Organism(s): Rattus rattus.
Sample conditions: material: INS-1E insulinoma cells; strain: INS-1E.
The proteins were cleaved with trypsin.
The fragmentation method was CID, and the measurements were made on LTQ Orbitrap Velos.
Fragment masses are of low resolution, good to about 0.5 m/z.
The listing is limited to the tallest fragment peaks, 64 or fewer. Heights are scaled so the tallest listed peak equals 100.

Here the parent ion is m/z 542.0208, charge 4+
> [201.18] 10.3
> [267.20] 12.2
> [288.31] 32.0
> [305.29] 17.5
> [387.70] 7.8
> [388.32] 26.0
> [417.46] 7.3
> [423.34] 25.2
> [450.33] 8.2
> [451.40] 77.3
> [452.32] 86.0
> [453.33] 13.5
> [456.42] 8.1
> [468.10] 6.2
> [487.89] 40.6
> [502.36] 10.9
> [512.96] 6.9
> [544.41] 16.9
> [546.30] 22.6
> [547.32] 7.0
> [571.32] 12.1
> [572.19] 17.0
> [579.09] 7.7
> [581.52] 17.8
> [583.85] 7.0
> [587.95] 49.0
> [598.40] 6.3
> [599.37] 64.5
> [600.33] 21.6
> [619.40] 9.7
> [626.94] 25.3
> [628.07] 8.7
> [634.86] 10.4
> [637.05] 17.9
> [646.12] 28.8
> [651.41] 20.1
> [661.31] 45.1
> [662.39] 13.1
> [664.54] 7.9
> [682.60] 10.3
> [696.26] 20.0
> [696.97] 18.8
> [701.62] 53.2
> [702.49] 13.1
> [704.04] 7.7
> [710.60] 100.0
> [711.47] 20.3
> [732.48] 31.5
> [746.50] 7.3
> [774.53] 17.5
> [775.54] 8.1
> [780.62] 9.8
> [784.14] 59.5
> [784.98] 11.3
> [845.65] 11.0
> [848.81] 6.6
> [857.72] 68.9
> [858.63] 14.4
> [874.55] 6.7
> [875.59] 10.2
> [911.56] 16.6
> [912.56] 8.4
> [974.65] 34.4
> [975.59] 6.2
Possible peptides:
- (itraq8)-M(ox)FFEEHLHLDEEIR: 0.99
Modified residues: an iTRAQ 8-plex tag on the N-terminus and oxidation on M1
Chemical formula: C90[13C]7H145N24[15N]O29S
Theoretical neutral mass: 2164.0566 Da
Explained intensity: 53%
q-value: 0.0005
From protein: Acireductone dioxygenase (Adi1, Q562C9)
Location: 83-96
Observed mass: 2164.054 Da
Residues whose order the peaks leave open: I13-R14
Peak identities:
288.31 y2
387.70 y6(2+)
417.46 y3
452.32 b1
453.33 b1+i
456.42 y7(2+)
512.96 y8(2+)
546.30 y4
547.32 y4+i
571.32 a2 or b6(2+)
581.52 y9(2+)
599.37 b2
600.33 b2+i
626.94 b12(3+)
637.05 y10-H2O(2+)
646.12 y10(2+)
661.31 y5
662.39 y5+i
696.26 b8(2+)
710.60 y11(2+)
746.50 b3
774.53 y6
775.54 y6+i
784.14 y12(2+)
857.72 y13(2+)
911.56 y7
912.56 y7+i